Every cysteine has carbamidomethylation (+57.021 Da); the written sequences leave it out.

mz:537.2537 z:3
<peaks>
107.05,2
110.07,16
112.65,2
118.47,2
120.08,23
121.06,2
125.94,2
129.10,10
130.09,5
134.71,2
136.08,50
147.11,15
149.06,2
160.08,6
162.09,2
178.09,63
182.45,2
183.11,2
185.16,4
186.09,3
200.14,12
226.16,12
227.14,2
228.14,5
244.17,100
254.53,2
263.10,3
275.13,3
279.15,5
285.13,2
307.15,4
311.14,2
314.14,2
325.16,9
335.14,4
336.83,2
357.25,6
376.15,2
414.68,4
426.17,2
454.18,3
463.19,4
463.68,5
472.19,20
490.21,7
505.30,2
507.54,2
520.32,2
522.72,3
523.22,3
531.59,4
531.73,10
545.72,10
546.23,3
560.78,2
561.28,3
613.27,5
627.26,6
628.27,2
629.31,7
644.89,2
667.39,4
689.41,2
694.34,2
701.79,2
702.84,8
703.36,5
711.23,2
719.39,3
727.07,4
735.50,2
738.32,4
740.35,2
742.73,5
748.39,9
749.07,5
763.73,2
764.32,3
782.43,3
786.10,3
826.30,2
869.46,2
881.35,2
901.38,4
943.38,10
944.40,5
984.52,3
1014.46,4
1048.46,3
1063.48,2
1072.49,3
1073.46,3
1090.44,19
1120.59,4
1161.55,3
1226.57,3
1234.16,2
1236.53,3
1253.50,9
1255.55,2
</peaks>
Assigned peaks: 147.11 = y1 +K | 244.17 = y2 +P | 357.25 = y3 +I | 520.32 = y4 +Y | 667.39 = y5 +F | 869.46 = y7 +SD | 560.78 = y9++ +HN | 629.31 = y10++ +H | 702.84 = y11++ +F | 490.21 = b3 +(ac)-YFH | 627.26 = b4 +H | 314.14 = b4++ | 414.68 = b6++ +NS | 943.38 = b7 +D | 472.19 = b7++ | 1090.44 = b8 +F | 545.72 = b8++ | 1253.50 = b9 +Y | 129.10 = y1-H2O | 130.09 = y1-NH3 | 226.16 = y2-H2O | 227.14 = y2-NH3 | 694.34 = y11-NH3++ | 335.14 = b2-H2O | 463.19 = b7-H2O++ | 178.09 = a1 | 325.16 = a2 | 531.59 = precursor-NH3+++ | 263.10 = int. DF | 275.13 = int. HH | 285.13 = int. FH | 311.14 = int. FY | 426.17 = int. DFY | 110.07 = H immonium | 120.08 = F immonium | 136.08 = Y immonium | 561.28 = y9++ 13C
Call: (ac)-YFHHNSDFYIPK
Assignment confidence: confident, 99%
Modifications: acetylation on the N-terminus | Bond coverage: 11 of 11 | Protein match: Low affinity immunoglobulin gamma Fc region receptor III-A (FCGR3A, P08637) | Location: 150-161 | Protein's organism: Homo sapiens | Measured neutral mass: 1608.739 Da

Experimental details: Species: Homo sapiens. The peptides result from digestion with trypsin. Fragmentation used: HCD.